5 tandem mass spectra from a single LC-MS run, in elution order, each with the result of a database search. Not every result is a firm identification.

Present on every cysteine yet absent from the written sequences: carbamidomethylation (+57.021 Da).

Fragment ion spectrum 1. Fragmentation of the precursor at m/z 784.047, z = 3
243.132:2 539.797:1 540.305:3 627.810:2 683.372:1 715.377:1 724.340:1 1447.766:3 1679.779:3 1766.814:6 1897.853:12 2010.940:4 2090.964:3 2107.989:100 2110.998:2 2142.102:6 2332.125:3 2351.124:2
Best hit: no peptide assigned
Measured neutral mass: 2349.119 Da

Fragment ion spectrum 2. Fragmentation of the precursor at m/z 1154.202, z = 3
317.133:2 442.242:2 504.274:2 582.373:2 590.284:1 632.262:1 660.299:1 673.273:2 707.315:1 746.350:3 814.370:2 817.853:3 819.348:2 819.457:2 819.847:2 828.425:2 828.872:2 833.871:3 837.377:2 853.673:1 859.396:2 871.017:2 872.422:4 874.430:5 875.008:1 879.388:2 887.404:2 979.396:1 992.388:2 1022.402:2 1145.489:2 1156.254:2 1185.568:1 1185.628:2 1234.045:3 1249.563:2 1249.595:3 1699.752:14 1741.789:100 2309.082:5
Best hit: none found
Measured neutral mass: 3459.584 Da

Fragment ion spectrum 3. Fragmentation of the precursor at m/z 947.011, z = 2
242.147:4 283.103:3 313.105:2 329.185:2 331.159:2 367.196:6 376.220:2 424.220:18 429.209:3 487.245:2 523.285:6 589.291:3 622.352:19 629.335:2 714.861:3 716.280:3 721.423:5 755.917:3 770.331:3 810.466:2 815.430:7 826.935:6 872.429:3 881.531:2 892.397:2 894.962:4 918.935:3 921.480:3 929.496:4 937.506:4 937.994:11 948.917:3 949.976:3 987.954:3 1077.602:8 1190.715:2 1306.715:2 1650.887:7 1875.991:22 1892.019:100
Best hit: none found
Measured neutral mass: 1892.007 Da
Several fragments fit a peptide of similar m/z: LQSGTTNLEQVVVVGYGK (2+, m/z 946.51): b3 329.185, y3 367.196, y4 424.220, y5 523.285, y6 622.352, y7 721.423, b8 815.430

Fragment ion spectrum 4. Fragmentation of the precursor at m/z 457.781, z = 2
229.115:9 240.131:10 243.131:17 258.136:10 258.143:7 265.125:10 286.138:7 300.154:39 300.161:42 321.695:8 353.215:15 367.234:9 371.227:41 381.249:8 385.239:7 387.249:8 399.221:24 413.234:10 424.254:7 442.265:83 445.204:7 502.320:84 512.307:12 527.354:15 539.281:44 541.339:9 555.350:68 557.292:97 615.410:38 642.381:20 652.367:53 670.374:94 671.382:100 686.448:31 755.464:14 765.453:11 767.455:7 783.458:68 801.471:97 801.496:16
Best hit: no reliable match
Measured neutral mass: 913.547 Da

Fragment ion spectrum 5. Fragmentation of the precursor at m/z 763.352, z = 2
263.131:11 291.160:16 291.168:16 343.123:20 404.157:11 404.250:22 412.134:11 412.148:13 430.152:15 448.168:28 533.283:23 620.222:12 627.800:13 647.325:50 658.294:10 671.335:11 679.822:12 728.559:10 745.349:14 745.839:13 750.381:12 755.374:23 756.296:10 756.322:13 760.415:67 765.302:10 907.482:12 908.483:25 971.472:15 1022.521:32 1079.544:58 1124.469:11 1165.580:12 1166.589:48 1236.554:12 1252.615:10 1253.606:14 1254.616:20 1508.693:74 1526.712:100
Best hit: no peptide assigned
Measured neutral mass: 1524.689 Da

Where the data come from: The specimen is from Flavobacterium johnsoniae. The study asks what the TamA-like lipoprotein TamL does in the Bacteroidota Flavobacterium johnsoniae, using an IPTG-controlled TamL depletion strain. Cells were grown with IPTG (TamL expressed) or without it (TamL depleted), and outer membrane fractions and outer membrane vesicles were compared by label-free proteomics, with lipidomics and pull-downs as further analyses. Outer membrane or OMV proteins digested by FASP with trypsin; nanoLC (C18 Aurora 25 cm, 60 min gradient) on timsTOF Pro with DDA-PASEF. Sample conditions: medium: CYE medium. Digestion: trypsin. Spectrometer: timsTOF Pro.